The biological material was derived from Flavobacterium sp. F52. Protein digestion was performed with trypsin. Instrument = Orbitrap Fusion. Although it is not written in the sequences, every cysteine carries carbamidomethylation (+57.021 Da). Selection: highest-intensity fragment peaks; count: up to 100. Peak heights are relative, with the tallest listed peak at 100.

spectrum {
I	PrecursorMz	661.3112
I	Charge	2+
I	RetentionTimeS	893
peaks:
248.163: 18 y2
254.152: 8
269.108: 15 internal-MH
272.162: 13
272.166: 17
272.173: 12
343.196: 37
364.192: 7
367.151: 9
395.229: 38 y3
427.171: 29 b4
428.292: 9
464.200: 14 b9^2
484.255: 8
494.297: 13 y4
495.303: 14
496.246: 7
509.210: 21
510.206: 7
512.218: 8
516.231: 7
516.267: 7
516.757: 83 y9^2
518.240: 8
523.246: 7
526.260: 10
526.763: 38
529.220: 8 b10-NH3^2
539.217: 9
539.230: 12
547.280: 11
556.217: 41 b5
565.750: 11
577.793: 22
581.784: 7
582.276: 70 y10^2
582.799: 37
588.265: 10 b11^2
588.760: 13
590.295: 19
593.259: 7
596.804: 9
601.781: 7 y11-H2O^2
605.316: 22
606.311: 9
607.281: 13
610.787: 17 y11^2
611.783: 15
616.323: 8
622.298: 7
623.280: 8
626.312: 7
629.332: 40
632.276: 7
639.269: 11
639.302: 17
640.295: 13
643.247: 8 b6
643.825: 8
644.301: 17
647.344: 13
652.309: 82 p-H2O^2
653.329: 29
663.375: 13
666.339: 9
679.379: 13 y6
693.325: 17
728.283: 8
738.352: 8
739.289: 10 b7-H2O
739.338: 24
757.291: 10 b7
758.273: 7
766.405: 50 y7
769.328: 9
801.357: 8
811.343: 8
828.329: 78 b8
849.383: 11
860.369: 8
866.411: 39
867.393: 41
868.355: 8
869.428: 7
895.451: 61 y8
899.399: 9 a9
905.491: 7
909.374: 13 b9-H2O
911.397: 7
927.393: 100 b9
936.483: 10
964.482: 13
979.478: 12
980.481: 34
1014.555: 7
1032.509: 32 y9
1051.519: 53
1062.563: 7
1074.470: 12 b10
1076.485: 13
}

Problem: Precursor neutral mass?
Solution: By the relation M = (m/z − 1.00728) × 2, M is 1320.608 Da.

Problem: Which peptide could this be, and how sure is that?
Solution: TGMHESNAVFTK
Match confidence: firm
Also possible: none

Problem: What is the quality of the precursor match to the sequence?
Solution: The expected m/z is 661.3139, making the error -4.1 ppm.

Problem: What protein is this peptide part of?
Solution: Photosystem I P700 chlorophyll a apoprotein A2 (psaB_1, A0AAC9CZB0, Flavobacterium anhuiense), residues 217 to 228 (not unique: other genes encoding it, 2).